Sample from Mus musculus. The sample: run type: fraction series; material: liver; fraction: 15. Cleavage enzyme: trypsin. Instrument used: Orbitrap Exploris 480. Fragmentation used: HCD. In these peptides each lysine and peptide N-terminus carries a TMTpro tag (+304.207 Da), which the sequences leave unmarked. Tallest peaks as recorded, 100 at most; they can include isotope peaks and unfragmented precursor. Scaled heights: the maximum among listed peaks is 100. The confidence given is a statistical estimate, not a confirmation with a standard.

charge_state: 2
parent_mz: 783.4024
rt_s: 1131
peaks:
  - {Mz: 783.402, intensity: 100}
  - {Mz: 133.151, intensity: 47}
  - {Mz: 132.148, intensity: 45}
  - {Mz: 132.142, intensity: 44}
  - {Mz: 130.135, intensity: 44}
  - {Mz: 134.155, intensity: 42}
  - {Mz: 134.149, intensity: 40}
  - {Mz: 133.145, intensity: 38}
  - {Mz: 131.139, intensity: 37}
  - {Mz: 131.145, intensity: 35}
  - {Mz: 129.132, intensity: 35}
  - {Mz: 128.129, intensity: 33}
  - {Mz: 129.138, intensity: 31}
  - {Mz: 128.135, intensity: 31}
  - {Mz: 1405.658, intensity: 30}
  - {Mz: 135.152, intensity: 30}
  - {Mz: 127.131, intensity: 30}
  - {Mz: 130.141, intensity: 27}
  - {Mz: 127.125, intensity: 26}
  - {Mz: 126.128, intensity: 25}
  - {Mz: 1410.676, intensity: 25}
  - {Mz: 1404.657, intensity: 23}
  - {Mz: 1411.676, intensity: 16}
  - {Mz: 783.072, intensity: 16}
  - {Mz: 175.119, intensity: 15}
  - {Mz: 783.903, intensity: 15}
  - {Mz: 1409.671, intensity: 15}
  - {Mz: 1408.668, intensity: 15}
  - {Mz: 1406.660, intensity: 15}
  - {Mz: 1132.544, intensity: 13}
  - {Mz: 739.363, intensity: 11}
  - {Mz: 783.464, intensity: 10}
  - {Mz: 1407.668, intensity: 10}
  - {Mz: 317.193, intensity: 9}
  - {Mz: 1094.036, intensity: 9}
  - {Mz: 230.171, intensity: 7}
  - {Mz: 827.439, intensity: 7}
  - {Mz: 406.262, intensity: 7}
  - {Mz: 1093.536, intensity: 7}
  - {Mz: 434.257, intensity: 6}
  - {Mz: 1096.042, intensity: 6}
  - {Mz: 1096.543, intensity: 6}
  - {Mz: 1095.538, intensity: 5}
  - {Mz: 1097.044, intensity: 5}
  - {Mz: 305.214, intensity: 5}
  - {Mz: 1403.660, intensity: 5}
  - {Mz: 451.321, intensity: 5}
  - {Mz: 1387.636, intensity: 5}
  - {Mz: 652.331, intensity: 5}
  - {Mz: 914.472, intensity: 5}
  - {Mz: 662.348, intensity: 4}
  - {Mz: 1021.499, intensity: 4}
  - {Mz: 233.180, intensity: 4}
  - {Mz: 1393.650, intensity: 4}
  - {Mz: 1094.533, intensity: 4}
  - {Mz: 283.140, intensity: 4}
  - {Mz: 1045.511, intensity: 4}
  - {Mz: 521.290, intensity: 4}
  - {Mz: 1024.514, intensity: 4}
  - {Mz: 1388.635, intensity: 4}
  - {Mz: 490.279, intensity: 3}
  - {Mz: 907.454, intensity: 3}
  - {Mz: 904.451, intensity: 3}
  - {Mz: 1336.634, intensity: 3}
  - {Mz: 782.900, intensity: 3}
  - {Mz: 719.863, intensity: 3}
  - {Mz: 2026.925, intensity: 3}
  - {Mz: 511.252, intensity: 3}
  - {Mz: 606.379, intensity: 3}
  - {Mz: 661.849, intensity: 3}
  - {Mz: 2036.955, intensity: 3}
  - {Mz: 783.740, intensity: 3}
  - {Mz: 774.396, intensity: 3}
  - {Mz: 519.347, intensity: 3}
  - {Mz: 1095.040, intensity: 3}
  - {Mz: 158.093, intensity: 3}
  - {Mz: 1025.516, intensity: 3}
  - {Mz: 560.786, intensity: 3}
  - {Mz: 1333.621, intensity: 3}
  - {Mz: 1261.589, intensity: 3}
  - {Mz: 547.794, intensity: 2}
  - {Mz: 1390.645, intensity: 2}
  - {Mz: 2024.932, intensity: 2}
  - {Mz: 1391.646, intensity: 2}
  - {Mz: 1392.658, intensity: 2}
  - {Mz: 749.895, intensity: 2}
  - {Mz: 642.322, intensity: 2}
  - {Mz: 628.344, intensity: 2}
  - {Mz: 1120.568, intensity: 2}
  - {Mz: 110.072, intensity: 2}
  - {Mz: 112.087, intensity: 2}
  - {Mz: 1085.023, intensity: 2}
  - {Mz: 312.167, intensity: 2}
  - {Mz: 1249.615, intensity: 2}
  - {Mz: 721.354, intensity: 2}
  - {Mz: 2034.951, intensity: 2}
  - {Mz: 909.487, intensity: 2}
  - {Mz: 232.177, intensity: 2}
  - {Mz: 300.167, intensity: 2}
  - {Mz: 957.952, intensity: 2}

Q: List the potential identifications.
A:
  ESMSPANVEAAR (high)

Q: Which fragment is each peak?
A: 783.40 [prec++] | 133.15 [tag reporter] | 132.15 [tag reporter] | 132.14 [tag reporter] | 130.14 [tag reporter] | 134.16 [tag reporter] | 134.15 [tag reporter] | 133.15 [tag reporter] | 131.14 [tag reporter] | 131.15 [tag reporter] | 129.13 [tag reporter] | 128.13 [tag reporter] | 129.14 [tag reporter] | 128.14 [tag reporter] | 135.15 [tag reporter] | 127.13 [tag reporter] | 130.14 [tag reporter] | 127.13 [tag reporter] | 126.13 [tag reporter] | 175.12 [y1] | 783.90 [prec++ M+1] | 1132.54 [y11] | 739.36 [b4] | 317.19 [y3] | 827.44 [y8] | 406.26 [a1] | 434.26 [b1] | 305.21 [whole tag] | 652.33 [b3] | 914.47 [y9] | 1021.50 [b7] | 283.14 [PAN internal] | 1045.51 [y10] | 521.29 [b2] | 907.45 [b6] | 511.25 [PANVE internal] | 774.40 [prec-H2O++] | 158.09 [y1-NH3] | 642.32 [y6-NH3] | 1120.57 [b8] | 112.09 [immonium R-NH3] | 1249.62 [b9] | 721.35 [b4-H2O] | 300.17 [y3-NH3]

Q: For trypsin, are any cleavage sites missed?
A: No missed sites.

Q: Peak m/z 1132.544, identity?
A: For m/z 1132.544, the assignment is y11: the last 11 residues (SMSPANVEAAR), charge 1+.